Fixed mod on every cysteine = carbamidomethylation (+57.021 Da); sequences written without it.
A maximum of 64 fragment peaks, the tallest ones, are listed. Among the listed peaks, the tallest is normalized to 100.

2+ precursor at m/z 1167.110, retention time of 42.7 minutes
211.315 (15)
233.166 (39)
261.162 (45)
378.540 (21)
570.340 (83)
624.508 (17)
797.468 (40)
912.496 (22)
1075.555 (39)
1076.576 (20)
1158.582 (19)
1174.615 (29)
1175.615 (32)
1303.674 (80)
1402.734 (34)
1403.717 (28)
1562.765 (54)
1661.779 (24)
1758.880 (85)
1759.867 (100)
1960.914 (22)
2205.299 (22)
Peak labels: 233.166 -> a2+, 261.162 -> b2+, 570.340 -> y5+, 797.468 -> y7+, 912.496 -> y8+, 1075.555 -> y9+, 1158.582 -> parent-NH3++, 1174.615 -> y10+, 1175.615 -> y10+ isotope, 1303.674 -> y11+, 1402.734 -> y12+, 1403.717 -> b12-H2O+, 1562.765 -> y13+, 1758.880 -> y15+
Possible peptides: {"FLLSNPVCVEVYDNLPQLGR": 0.99}
Modified residues: only the fixed ones
Monoisotopic mass: 2332.1886 Da
Explained intensity: 72%
Bond coverage: 10 of 19
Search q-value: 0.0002
Cleavage: one end was not made by the enzyme
Residues the ladder does not order: F1-L2, L3-N5, P6-V7, N14-L15, P16-R20

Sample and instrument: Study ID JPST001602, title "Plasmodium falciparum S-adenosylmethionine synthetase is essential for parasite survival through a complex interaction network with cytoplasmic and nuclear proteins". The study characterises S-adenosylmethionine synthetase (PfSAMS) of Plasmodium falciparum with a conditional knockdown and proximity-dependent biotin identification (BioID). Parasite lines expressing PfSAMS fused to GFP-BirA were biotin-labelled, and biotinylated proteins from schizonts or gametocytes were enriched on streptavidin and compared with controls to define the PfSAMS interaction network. Sample details: organism: Plasmodium falciparum; strain: NF54; extract: streptavidin pull-down of biotinylated proteins; method: nanoLC-MS/MS Orbitrap Exploris 480 DDA positive mode. Proteolytic enzyme: trypsin. The fragmentation method was HCD.